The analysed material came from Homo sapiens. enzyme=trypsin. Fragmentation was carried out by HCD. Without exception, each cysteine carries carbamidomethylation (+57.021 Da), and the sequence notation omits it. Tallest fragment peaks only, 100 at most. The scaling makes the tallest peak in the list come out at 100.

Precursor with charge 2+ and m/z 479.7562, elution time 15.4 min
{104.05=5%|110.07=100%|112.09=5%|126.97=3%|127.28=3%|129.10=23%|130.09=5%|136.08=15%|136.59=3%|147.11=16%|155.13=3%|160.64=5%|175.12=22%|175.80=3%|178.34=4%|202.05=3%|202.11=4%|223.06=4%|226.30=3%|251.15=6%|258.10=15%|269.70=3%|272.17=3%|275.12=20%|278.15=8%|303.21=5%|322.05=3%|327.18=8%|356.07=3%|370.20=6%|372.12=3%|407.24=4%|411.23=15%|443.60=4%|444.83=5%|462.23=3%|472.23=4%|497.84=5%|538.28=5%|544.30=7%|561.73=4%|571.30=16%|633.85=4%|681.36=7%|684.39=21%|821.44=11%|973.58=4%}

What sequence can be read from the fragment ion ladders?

Precursor neutral mass is 957.498 Da (m/z 479.7562, charge state 2+).

y ladder as read from the C-terminus, with water plus a proton (19.018) as the base:
y1 147.11: +128.09 = K
y2 278.15: +131.04 = M
y4 472.23: +194.08 = a gap that could be G + H
y5 571.30: +99.07 = V
y6 684.39: +113.09 = L/I
y7 821.44: +137.05 = H
From the last y ion up to MH+: 137.07 = H

b series, read from the N-terminus, beginning at a proton (1.007):
b2 275.12: +274.11 = a gap consistent with H + H
b? 544.30: +269.18 = a gap that could be L/I + R
b? 681.36: +137.06 = H
The last b ion falls 259.13 short of MH+ minus water, which corresponds to a gap that could be K + M

b 544.30 plus y 472.23 differs from the neutral mass plus two protons by 57.02 = G

Answer: the peptide is HHLVGHMK, with calculated mass 957.497 Da. Caveat: nothing in these steps tells L from I.

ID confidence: very strong, 99%
Matched peaks: 147.11: y1 | 278.15: y2 | 472.23: y4 | 571.30: y5 | 684.39: y6 | 821.44: y7 | 411.23: y7^2 | 275.12: b2 | 544.30: b5 | 681.36: b6 | 129.10: y1-18 | 130.09: y1-17 | 370.20: b3-18 | 251.15: internal HL | 407.24: internal HLVG | 104.05: imm. M | 110.07: imm. H